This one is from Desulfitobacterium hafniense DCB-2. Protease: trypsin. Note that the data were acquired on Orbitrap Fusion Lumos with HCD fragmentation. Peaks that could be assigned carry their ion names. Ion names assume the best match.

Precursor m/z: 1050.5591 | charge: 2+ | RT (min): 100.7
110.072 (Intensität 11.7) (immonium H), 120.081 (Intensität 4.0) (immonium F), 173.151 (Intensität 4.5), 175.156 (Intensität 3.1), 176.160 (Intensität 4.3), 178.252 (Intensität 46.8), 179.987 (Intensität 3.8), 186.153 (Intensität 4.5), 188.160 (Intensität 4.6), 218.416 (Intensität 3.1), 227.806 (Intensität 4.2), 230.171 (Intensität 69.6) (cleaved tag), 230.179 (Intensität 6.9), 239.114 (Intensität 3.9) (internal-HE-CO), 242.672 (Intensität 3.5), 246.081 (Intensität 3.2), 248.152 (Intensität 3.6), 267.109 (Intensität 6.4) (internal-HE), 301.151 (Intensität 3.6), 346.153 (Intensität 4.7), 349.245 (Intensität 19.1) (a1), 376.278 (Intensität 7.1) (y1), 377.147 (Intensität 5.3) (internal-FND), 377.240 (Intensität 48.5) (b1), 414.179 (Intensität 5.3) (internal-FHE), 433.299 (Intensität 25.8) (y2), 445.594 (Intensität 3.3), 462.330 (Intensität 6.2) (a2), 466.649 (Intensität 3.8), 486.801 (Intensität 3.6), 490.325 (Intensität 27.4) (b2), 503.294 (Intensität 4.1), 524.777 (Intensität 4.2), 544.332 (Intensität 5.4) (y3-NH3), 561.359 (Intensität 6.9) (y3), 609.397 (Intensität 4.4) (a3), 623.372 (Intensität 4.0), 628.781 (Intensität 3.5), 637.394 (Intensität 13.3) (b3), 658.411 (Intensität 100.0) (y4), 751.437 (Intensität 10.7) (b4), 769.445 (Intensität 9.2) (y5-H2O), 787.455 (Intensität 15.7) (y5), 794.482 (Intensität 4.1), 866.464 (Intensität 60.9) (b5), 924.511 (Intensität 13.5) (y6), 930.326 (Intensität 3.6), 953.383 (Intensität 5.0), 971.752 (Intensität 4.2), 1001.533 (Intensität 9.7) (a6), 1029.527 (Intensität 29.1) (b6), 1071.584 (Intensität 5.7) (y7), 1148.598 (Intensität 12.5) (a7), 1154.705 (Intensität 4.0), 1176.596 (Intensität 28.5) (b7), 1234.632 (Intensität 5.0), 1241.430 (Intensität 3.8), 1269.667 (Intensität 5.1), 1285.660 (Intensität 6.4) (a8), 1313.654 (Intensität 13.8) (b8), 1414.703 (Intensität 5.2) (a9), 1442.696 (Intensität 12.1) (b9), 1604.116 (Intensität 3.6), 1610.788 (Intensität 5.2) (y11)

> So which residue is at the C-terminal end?
Lysine, written K.

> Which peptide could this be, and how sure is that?
[+229.1629]-FIFNDYFHEPQGK[+229.1629]
Match confidence: 99%

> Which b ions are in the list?
b1, b2, b3, b4, b5, b6, b7, b8 and b9.